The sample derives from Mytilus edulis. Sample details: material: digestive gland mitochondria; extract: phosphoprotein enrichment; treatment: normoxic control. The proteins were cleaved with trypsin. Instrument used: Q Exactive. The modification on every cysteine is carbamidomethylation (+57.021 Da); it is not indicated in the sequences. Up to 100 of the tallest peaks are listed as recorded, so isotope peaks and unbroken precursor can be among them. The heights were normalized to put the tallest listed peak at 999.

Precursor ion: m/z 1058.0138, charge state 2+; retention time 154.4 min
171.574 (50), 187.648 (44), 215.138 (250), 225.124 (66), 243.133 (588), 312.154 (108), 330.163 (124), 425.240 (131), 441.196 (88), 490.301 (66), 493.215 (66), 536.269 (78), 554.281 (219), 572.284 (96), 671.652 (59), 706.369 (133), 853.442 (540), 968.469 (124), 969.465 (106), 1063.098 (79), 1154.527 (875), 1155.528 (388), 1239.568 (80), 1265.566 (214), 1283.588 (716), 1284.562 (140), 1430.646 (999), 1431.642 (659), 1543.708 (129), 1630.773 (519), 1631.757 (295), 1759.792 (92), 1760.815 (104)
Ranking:
* IEIESLFEGEDFSETLTR	near certain
Bond coverage: 11 of 17
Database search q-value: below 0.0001
Measured neutral mass: 2114.013 Da
Residues whose order the peaks leave open: I1-E2, G9-E10, S13-E14, T15-R18
Peak labels: [(490.30, "y4"), (706.37, "y6"), (853.44, "y7"), (968.47, "y8"), (1154.53, "y10"), (1283.59, "y11"), (1430.65, "y12"), (1543.71, "y13"), (1630.77, "y14"), (1759.79, "y15"), (243.13, "b2"), (572.28, "b5"), (1265.57, "y11-H2O"), (225.12, "b2-H2O"), (554.28, "b5-H2O"), (215.14, "a2"), (312.15, "internal-IES-H2O"), (330.16, "internal-IES"), (969.47, "y8 isotope"), (1155.53, "y10 isotope"), (1431.64, "y12 isotope")]